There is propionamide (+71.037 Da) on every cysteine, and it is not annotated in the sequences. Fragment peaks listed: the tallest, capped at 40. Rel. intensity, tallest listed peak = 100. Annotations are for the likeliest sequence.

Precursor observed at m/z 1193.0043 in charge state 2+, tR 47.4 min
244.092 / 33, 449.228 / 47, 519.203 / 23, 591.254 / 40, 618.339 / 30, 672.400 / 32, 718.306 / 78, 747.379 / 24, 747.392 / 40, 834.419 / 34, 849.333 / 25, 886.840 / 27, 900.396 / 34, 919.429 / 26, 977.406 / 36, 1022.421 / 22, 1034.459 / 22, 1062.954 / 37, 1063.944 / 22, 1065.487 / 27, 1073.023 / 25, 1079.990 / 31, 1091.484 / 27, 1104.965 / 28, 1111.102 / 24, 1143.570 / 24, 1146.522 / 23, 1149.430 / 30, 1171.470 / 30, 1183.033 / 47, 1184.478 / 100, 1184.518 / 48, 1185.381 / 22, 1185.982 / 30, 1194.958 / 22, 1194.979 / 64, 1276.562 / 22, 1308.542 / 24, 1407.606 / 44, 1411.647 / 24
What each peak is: 449.228 is y4, 747.392 is y8, 919.429 is y10, 1034.459 is y11, 1091.484 is y12, 1276.562 is y14, 1407.606 is y15, 1062.954 is y21(2+), 718.306 is b6, 849.333 is b7, 977.406 is b8, 519.203 is int(QMQM)
Assignment: MQAQMQMQMQGGDGDGGALGHHV picked at isotope +1 (strong)
PTMs: none
Formula: C94H150N32O33S4
Explained intensity: 32%
Protein's organism: Homo sapiens
Order taken from the database: M1-Q2, A3-Q6, Q10-G11, G14-D15, G16-L19, G20-V23

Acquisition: Organism: Homo sapiens. The sample: material: cerebral cortex; clinical group: Alzheimer disease; extract: sarkosyl-insoluble fraction. The digesting enzyme was trypsin. Spectra from timsTOF Pro.